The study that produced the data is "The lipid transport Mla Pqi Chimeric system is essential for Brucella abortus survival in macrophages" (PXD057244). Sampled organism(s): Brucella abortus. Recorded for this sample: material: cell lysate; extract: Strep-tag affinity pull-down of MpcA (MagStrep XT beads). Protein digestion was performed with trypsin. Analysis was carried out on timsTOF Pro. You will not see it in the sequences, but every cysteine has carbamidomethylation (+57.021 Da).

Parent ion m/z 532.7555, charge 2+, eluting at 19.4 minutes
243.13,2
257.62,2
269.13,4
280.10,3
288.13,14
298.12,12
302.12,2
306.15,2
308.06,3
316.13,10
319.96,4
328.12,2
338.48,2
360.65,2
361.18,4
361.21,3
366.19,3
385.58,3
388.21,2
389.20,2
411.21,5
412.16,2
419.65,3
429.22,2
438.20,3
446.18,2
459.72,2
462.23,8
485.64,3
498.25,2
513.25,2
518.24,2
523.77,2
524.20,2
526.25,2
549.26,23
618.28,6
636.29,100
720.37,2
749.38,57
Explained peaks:
361.18	y3
462.23	y4
549.26	y5
636.29	y6
749.38	y7
316.13	b2
429.22	b3
618.28	y6-H2O
366.19	y7-H2O^2
459.72	y8-NH3^2
298.12	b2-H2O
411.21	b3-H2O
288.13	a2
389.20	int(ISST)
Ranked matches:
- EWISSTGER: 0.99
Modifications: none
Calculated monoisotopic mass: 1063.4934 Da
Share of listed intensity explained: 80%
From protein: Pseudouridine synthase (BruAb2_0201, Q579N9)
Protein positions: 357-365
Protein's organism: Brucella abortus
Precursor neutral mass: 1063.496 Da